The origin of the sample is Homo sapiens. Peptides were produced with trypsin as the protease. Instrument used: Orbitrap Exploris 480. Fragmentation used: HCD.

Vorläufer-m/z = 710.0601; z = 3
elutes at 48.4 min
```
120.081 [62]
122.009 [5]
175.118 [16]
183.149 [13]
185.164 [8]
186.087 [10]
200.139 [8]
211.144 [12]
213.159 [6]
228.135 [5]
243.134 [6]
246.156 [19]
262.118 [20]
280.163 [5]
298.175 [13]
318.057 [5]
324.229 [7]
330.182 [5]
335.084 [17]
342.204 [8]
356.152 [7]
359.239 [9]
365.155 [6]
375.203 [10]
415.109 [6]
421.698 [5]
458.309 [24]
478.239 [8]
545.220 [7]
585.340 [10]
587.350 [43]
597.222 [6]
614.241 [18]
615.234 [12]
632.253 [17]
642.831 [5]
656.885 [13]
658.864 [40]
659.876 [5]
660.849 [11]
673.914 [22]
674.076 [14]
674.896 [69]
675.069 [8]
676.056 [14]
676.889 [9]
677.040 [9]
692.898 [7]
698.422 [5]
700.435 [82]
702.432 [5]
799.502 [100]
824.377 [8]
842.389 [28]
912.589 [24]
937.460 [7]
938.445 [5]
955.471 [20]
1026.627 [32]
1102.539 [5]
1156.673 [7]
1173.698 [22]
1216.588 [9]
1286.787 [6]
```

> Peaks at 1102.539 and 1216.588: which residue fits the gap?
A gap of 114.049 fits asparagine (N), residue mass 114.043.

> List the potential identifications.
QGC(+45.99)PLSPLLFNIVLEVLAR (confidence 99%)

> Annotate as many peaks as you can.
y1: 175.12
y2: 246.16
y3: 359.24
y4: 458.31
y5: 587.35
y6: 700.44
y7: 799.50
y8: 912.59
y9: 1026.63
y10: 1173.70
y11: 1286.79
b2: 186.09
b3: 335.08
b5: 545.22
b6: 632.25
b8: 842.39
b9: 955.47
b10: 1102.54
b11: 1216.59
y6-NH3 2+: 342.20
y10-NH3: 1156.67
b3-NH3: 318.06
b4-NH3: 415.11
b6-H2O: 614.24
b8-H2O: 824.38
b9-H2O: 937.46
b9-NH3: 938.45
int(PL-CO): 183.15
int(IV-CO): 185.16
int(NI-CO): 200.14
int(PL): 211.14
int(IV): 213.16
int(NI): 228.14
int(LE): 243.13
int(FN): 262.12
int(PLS-H2O): 280.16
int(PLS): 298.18
int(PLL): 324.23
int(LFN): 375.20
int(PLLFN): 585.34
int(PLLFNI): 698.42
immonium F: 120.08

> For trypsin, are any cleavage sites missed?
No site was missed.

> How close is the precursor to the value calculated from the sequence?
Computed m/z 710.0601, giving 0.0 ppm error.